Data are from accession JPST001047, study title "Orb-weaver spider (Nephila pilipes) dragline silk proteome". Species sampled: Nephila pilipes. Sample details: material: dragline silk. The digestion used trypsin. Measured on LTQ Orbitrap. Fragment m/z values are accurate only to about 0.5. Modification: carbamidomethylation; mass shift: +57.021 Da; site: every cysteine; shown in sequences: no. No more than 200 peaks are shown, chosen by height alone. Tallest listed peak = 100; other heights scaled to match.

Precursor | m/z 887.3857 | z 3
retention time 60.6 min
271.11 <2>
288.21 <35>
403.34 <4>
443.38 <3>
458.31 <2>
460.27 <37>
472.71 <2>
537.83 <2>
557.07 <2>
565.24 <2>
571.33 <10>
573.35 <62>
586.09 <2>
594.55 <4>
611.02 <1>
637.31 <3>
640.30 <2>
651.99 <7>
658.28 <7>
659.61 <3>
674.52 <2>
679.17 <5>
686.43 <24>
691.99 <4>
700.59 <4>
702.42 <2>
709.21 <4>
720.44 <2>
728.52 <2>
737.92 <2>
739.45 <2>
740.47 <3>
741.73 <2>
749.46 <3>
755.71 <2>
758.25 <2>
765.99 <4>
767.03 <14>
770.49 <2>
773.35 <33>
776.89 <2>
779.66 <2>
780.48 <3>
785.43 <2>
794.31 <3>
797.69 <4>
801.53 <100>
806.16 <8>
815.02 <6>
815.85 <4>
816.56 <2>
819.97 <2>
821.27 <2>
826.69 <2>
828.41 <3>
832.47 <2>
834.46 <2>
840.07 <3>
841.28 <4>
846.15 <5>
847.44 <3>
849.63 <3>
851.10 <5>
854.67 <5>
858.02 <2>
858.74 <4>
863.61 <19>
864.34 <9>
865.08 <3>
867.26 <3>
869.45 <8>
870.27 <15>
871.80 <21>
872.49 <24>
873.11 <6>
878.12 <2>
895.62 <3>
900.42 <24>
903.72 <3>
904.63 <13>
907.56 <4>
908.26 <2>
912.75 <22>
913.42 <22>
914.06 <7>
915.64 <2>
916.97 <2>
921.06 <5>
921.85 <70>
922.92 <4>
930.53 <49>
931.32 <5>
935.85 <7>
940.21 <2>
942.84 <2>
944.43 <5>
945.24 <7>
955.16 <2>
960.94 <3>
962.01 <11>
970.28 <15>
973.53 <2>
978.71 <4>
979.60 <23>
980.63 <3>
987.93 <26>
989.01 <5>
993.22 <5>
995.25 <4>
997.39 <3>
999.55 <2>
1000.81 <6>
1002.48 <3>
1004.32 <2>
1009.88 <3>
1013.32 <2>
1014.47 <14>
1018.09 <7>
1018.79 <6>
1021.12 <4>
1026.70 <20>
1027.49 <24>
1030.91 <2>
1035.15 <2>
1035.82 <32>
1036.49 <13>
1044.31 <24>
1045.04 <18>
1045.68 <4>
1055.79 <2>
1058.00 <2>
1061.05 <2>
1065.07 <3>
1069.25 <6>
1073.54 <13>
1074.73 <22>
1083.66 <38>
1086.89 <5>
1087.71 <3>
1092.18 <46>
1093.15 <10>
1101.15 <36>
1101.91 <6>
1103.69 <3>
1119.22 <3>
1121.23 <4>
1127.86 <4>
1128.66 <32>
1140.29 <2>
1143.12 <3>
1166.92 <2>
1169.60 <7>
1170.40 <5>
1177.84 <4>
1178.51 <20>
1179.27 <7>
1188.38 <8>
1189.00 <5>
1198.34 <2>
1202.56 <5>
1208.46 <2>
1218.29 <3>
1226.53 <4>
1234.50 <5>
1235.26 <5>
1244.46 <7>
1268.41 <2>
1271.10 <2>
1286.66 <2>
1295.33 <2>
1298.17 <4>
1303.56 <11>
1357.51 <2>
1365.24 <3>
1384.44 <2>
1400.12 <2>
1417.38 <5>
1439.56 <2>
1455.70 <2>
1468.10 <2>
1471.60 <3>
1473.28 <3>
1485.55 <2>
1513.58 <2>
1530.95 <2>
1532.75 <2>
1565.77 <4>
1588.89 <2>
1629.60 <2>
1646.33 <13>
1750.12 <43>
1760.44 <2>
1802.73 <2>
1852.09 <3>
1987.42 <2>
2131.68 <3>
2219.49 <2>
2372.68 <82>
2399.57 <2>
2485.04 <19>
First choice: GRDNQSDN(deam)GQDDNDNNVDILGDLR (0.85); or GRDNQSDNGQ(deam)DDNDNNVDILGDLR (0.10)
Modified residues: deamidation on N8
Theoretical neutral mass: 2659.1342 Da
Intensity explained: 39%
Backbone bonds with an ion: 15 of 23
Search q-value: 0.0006
Protein: Uncharacterized protein (NPIL_72661, A0A8X6MMH5)
Position in protein: 548-571
Organism: Nephila pilipes
Residues the ladder does not order: G1-Q5, N8-Q10, N13-D14, L23-R24
Identified fragments (top candidate):
| m/z | ion |
|---|---|
| 288.21 | y2 |
| 403.34 | y3 |
| 460.27 | y4 |
| 573.35 | y5 |
| 686.43 | y6 |
| 801.53 | y7 |
| 900.42 | y8 |
| 1014.47 | y9 |
| 1128.66 | y10 |
| 794.31 | y14²⁺ |
| 944.43 | y17²⁺ |
| 571.33 | b5 |
| 658.28 | b6 |
| 773.35 | b7 |
| 1073.54 | b10 |
| 1188.38 | b11 |
| 1303.56 | b12 |
| 767.03 | b14²⁺ |
| 930.53 | b17²⁺ |
| 987.93 | b18²⁺ |
| 1044.31 | b19²⁺ |
| 1101.15 | b20²⁺ |
| 1036.49 | y19-H2O²⁺ |
| 640.30 | b6-H2O |
| 870.27 | b8-H2O |
| 1629.60 | b15-NH3 |
| 871.80 | b16-H2O²⁺ |
| 1092.18 | b20-H2O²⁺ |